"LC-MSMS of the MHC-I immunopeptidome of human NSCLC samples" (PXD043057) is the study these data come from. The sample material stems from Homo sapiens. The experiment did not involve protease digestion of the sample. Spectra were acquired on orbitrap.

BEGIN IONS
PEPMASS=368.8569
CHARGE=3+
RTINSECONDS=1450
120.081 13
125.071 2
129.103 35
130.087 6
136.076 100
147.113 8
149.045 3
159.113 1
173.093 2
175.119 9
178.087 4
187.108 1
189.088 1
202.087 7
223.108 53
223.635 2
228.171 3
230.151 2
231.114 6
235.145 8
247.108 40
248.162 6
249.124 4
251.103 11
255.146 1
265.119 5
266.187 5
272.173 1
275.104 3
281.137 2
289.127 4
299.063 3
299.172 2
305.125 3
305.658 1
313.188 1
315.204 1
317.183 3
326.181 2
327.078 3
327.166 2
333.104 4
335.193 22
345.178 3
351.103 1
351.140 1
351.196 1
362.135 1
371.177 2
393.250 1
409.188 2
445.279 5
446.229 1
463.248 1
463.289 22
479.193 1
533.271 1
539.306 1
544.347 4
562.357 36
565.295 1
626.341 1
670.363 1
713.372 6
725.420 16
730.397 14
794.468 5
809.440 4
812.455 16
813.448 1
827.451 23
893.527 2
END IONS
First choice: EYSYVKSTK [0.99]
Calculated mass: 1103.5499 Da; Precursor error: -0.9 ppm; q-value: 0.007; Protein: Protein FRG1 (FRG1, Q14331); Taxon: Homo sapiens; Precursor neutral mass: 1103.549 Da; Order taken from the database: E1-Y2
Matched peaks:
y1-H2O	129.103
y1-NH3	130.087
imm(Y)	136.076
y1	147.113
ST internal	189.088
YS-CO internal	223.108
y4-NH3(2+)	223.635
VK internal	228.171
y2-H2O	230.151
y2	248.162
YS internal	251.103
a2	265.119
b2-H2O	275.104
VKS internal	315.204
y3-H2O	317.183
y3	335.193
b3-H2O	362.135
y4-H2O	445.279
y4	463.289
y5-H2O	544.347
y5	562.357
y6	725.420
y7	812.455